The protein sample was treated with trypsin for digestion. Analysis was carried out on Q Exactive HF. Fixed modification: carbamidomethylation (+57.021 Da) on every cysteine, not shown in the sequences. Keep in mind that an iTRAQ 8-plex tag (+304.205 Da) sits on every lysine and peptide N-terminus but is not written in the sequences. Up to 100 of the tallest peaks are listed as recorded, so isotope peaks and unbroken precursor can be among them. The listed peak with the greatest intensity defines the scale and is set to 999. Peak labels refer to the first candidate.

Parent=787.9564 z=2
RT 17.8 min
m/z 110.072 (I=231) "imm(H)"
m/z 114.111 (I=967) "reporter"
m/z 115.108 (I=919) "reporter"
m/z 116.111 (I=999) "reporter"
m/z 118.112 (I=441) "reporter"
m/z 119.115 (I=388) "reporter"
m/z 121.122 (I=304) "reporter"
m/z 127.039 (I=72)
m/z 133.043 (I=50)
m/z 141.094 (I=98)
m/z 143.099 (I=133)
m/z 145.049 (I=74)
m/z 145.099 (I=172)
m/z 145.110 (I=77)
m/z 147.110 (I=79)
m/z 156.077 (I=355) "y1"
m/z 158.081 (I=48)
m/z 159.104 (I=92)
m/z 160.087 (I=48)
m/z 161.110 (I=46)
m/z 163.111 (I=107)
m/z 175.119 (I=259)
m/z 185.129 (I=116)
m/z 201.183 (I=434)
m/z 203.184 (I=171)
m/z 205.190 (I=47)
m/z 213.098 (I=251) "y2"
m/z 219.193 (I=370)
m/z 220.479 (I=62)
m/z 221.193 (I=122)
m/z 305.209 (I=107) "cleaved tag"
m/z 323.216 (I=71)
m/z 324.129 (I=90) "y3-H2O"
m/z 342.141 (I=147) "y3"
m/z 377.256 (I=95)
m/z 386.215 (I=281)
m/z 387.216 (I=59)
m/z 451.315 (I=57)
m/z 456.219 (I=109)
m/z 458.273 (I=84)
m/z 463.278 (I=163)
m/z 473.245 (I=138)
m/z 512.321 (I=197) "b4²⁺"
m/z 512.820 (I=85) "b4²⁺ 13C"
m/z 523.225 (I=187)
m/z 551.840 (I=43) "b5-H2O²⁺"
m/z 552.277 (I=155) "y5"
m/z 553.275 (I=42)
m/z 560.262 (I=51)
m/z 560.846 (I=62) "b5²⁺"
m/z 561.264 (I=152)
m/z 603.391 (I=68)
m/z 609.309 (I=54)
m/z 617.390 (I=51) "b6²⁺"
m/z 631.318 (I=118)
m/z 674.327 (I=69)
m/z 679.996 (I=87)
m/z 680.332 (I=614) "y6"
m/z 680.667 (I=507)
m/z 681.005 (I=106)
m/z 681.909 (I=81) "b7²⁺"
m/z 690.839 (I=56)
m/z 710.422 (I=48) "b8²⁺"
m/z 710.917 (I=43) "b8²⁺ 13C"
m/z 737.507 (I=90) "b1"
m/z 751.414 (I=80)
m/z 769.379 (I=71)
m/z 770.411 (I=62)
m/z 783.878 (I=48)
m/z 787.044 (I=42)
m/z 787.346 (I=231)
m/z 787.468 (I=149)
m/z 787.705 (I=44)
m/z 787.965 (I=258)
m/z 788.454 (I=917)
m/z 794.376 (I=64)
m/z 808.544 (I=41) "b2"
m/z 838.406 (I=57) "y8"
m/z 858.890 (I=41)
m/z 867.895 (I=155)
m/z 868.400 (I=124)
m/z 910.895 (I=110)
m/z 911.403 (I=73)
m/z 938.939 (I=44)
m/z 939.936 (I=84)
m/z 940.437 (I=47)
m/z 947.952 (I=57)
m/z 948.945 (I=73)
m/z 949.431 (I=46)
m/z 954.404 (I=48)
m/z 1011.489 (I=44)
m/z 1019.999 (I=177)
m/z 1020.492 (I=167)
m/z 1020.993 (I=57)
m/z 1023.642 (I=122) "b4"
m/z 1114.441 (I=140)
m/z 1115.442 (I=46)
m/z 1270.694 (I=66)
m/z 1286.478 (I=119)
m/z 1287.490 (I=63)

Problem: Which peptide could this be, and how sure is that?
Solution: KASQPIEGH
Confidence in the match: 0.99
Alternative assignments: none in contention